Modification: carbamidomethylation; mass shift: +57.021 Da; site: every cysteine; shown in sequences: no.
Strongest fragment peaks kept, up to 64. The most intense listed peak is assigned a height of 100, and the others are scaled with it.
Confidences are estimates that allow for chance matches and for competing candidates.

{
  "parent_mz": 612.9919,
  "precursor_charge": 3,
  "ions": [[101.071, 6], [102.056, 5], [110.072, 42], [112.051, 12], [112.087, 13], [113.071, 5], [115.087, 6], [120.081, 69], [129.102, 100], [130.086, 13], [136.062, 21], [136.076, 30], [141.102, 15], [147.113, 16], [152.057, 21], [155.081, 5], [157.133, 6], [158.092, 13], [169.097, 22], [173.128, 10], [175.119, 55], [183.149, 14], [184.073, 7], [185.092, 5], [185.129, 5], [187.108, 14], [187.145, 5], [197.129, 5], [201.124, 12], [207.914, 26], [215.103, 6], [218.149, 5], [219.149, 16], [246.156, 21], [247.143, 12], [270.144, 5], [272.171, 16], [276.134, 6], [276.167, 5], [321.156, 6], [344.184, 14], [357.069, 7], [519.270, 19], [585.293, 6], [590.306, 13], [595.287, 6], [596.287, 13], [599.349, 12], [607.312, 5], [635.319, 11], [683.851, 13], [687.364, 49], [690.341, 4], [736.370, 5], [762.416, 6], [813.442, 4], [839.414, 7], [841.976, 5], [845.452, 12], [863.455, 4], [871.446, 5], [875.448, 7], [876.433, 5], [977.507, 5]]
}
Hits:
1. KTLAGGAYTVSTPAAAAMR - secure
Calculated monoisotopic mass: 1835.9564 Da; Mass error: -1.4 ppm; Explained intensity: 30%; Backbone bonds with an ion: 9 of 18; Protein: 60S ribosomal protein L43 (NCU07562, Q7S1Z1); Location: 62-80; Organism: Neurospora crassa
Matched peaks:
* 175.119 = y1
* 519.270 = y5
* 590.306 = y6
* 687.364 = y7
* 344.184 = y7++
* 875.448 = y9
* 683.851 = y14++
* 599.349 = b7
* 762.416 = b8
* 863.455 = b9
* 158.092 = y1-NH3
* 845.452 = b9-H2O
* 607.312 = p-NH3+++
* 270.144 = TPA internal
* 112.087 = imm. R-NH3
* 136.076 = imm. Y

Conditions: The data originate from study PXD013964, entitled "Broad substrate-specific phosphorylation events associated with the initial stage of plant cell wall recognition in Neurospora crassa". The specimen is from Neurospora crassa. Sample details: strain: FGSC 2489; genotype: wild type; medium: Vogel's salts, pre-grown on 2% sucrose; treatment: D-xylose; dose: 2 mM; time: 2 minute; extract: IMAC phosphopeptide enrichment. The protease here was trypsin. MS instrument: Q Exactive.